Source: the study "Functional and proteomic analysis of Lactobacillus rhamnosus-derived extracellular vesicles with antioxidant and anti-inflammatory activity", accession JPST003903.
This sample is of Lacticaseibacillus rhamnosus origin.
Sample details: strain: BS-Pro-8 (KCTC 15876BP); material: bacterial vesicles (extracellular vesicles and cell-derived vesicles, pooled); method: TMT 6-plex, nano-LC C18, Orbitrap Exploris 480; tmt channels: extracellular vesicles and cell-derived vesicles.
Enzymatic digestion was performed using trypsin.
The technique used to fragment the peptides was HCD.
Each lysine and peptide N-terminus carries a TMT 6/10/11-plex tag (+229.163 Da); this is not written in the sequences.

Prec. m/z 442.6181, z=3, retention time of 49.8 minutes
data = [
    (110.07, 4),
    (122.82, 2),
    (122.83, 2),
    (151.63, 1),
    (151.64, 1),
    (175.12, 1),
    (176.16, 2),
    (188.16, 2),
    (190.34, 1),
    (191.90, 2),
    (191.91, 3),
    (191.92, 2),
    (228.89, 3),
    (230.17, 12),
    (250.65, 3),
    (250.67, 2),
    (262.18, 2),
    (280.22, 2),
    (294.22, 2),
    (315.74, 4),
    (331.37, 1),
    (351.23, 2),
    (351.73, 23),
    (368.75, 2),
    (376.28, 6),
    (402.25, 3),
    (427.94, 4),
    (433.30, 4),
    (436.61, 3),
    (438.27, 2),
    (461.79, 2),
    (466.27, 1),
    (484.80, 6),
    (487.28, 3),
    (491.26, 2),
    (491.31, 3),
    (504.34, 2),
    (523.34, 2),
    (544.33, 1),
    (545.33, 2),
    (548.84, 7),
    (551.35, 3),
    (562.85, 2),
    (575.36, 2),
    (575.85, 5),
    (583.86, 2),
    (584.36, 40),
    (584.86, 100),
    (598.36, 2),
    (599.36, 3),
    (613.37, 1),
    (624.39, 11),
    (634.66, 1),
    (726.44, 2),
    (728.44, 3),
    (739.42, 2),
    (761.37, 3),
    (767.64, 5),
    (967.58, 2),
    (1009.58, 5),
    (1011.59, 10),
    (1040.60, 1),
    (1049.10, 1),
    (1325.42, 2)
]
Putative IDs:
  HALLGTAGK (90%)
PTMs: only the fixed ones | Molecular formula: C54[13C]8H106N14[15N]2O15 | Mass error: +6.9 ppm | Intensity explained: 11% | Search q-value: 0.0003 | Precursor neutral mass: 1324.832 Da
Labelled peaks: 110.07 Imm-H; 230.17 whole tag; 376.28 y1; 433.30 y2; 436.61 parent-18^3; 438.27 b2; 504.34 y3; 551.35 b3